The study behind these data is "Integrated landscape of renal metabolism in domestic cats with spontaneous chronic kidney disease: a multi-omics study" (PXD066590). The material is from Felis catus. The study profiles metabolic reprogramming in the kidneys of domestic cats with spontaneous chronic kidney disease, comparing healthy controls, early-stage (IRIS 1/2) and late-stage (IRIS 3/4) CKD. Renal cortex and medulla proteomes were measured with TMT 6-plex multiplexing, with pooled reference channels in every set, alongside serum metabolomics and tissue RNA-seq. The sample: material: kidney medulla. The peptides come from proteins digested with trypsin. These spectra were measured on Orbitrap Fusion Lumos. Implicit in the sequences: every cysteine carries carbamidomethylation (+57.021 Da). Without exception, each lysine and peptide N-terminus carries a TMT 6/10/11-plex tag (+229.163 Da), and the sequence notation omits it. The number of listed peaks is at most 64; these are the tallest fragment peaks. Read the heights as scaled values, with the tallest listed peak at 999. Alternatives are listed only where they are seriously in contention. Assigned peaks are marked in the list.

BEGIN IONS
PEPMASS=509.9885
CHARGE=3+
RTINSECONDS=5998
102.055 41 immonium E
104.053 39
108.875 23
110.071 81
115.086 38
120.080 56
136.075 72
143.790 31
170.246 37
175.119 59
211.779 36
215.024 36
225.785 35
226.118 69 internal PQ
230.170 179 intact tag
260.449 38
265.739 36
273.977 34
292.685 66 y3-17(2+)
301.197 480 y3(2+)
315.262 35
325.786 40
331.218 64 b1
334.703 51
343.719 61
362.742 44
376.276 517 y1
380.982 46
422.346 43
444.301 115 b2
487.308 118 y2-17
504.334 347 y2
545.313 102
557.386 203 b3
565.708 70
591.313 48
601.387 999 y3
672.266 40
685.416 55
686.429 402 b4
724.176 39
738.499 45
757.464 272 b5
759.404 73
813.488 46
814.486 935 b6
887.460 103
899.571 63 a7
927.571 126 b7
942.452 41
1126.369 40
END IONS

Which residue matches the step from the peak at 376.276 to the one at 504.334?
Between the peaks lies a gap of 128.058, matching glutamine (Q), for which the residue mass is 128.059.

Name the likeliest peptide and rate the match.
- TLIEAGLPQK - 0.99

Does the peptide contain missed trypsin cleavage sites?
Count: 0.